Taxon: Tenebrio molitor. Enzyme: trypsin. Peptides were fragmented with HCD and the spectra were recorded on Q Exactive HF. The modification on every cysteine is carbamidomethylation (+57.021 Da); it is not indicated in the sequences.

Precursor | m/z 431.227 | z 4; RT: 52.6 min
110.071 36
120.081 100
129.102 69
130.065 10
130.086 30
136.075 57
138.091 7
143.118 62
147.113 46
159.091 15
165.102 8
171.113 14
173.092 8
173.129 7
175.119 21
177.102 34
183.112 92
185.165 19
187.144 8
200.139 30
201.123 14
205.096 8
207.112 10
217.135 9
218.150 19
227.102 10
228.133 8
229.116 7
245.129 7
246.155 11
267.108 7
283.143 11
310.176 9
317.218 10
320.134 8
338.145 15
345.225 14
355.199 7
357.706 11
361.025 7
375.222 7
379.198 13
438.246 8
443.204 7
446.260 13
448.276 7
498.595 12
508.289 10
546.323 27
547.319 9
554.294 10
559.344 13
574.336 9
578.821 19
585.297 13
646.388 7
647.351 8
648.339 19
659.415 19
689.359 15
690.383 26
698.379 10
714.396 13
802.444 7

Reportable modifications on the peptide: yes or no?
No, there is none to report.

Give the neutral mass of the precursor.
Neutral mass: 1720.879 Da; formula: (m/z − 1.00728) × 4.

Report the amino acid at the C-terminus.
It is lysine (K).

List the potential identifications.
EVAEHPEKIDAWVAK
Match probability: 99%
Competing matches: none

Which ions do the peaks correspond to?
147.113 is y(1), 218.150 is y(2), 317.218 is y(3), 574.336 is y(5), 689.359 is y(6), 802.444 is y(7), 578.821 is y(10)^2+, 647.351 is y(11)^2+, 498.595 is y(13)^3+, 229.116 is b(2), 129.102 is y(1)-H2O, 130.086 is y(1)-NH3, 200.139 is y(2)-H2O, 201.123 is a(2), 320.134 is int AEH-H2O, 338.145 is int AEH, 355.199 is int PEK, 110.071 is imm. H, 159.091 is imm. W

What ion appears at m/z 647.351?
m/z 647.351 is labelled y(11)^2+, which refers to the last 11 residues (HPEKIDAWVAK), charge 2+.

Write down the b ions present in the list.
b2.